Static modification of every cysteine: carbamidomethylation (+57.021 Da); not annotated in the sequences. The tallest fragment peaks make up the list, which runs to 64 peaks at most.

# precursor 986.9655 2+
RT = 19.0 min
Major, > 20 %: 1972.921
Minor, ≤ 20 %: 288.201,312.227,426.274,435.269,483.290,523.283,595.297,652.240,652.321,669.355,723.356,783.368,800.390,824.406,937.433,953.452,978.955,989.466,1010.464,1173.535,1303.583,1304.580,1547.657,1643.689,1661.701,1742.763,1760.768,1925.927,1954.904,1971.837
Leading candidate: VLVNGGEMYGETAGCFIR (confident)
Chemical formula: C85H133N23O27S2
Theoretical neutral mass: 1971.9183 Da
Precursor error: -0.9 ppm
Backbone bonds with an ion: 15 of 17
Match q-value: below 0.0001
Protein: cysteine-S-conjugate beta-lyase (Amuc_1798, B2UN05)
Location: 346-363
Residues whose order the peaks leave open: G6-E7, I17-R18
Ions assigned: {"y2": 288.20, "b3": 312.23, "b4": 426.27, "y3": 435.27, "b5": 483.29, "b6-17": 523.28, "y4": 595.30, "y5": 652.32, "b7": 669.36, "y6": 723.36, "b8-17": 783.37, "b8": 800.39, "y7": 824.41, "y17^2": 937.43, "y8": 953.45, "y9": 1010.46, "y10": 1173.54, "b13-18": 1303.58, "y11": 1304.58, "y14": 1547.66, "y15-18": 1643.69, "y15": 1661.70, "y16-18": 1742.76, "y16": 1760.77, "precursor": 1972.92}

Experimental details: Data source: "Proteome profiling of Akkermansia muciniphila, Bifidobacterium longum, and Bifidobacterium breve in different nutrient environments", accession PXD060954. The sample originates from Akkermansia muciniphila ATCC BAA-835. Sample conditions: strain: ATCC BAA-835; treatment: monoculture; medium: BHI base medium; material: cell pellet; time: 24 h. Proteins were proteolysed with trypsin. The instrument was timsTOF Pro.